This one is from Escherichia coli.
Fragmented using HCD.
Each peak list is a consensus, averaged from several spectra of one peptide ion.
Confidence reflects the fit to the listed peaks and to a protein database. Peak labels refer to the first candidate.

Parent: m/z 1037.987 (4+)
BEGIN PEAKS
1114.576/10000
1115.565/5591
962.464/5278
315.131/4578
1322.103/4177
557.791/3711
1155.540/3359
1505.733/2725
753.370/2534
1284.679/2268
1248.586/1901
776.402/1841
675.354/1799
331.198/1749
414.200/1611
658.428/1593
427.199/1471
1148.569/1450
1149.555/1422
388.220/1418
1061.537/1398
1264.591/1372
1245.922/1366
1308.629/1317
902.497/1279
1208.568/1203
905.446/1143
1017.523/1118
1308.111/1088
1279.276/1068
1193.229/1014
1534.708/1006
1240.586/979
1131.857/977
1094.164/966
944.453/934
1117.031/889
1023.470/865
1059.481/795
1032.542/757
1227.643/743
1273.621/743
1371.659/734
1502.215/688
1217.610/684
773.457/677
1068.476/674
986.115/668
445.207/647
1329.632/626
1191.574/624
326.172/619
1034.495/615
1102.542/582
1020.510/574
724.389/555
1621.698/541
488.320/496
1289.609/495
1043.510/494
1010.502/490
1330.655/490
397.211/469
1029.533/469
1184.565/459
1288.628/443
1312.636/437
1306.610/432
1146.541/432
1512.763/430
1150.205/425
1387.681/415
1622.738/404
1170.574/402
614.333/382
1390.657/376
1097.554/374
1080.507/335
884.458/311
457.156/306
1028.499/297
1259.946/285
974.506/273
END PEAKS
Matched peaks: 331.198 is y3; 388.220 is y4; 675.354 is y7; 776.402 is y8; 905.446 is y9; 962.464 is y10; 1061.537 is y11; 1148.569 is y12; 1505.733 is y15; 753.370 is y15++; 1034.495 is y19++; 1288.628 is y23++; 1245.922 is y33+++; 315.131 is b3; 414.200 is b4; 884.458 is b8; 1191.574 is b20++; 1622.738 is b28++; 944.453 is y10-H2O; 1043.510 is y11-H2O; 1390.657 is y14-H2O; 1155.540 is y21-H2O++; 1240.586 is b21-NH3++; 445.207 is internal PPYS; 1149.555 is y12 13C
Top hit: DAQVLDELMGERTDTFLFHYN[Deamidated]FPPYSVGETGMVGSPK (strong, 90%)
Modified residues: deamidation on N21
Intensity explained: 38%
Cleavages seen: 15 of 36
Source protein: Polyribonucleotide nucleotidyltransferase (pnp, P05055)
Position in protein: 361-397
Order not fixed by the main ion series: D1-Q3, L5-L8, M9-D14, T15-F18, H19-Y20, N21-F22, P23-Y25, G31-V33, S35-K37